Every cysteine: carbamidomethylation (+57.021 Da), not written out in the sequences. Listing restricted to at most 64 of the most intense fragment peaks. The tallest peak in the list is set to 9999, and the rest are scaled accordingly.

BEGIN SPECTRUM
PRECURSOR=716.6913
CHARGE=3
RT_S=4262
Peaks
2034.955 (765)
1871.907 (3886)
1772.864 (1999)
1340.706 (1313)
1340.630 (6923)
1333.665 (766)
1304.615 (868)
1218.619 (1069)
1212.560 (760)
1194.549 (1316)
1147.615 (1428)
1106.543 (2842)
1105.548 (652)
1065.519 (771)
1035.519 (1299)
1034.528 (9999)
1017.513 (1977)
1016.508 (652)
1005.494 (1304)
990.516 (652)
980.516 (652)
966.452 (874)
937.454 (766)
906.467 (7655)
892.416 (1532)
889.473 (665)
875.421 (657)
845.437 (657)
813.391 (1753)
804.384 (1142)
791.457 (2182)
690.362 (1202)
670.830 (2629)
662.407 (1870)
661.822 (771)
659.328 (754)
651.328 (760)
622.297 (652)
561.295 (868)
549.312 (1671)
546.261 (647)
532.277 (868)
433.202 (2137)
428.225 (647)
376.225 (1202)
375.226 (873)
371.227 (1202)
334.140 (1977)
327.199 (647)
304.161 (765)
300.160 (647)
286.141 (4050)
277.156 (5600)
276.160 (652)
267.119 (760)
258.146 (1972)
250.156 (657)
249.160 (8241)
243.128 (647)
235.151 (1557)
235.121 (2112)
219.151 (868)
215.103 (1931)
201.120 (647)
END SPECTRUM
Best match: IYVFGEVPHTLSDEWVEK [near certain]
PTMs: none | Mass error: -2.5 ppm | Explained intensity: 48% | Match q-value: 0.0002 | Order not fixed by the main ion series: G5-V7, S12-E14, E17-K18
Peak annotations:
276.16: y2
375.23: y3
561.30: y4
892.42: y7
1005.49: y8
1106.54: y9
622.30: y10++
1340.63: y11
670.83: y11++
813.39: y14++
1772.86: y15
1871.91: y16
2034.96: y17
277.16: b2
376.23: b3
258.15: y2-H2O
661.82: y11-H2O++
804.38: y14-H2O++
249.16: a2
235.12: int. PH
286.14: int. GEV
334.14: int. FGE

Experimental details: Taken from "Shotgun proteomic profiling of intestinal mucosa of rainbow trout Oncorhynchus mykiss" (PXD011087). The sample was sourced from Oncorhynchus mykiss. Sample details: material: posterior intestinal mucosa; treatment: Yersinia ruckeri biotype 2 (A7959-11) bath exposure; time: 3 days post exposure; extract: FASP tryptic digest. Digestion enzyme: trypsin. The instrument was TripleTOF 5600.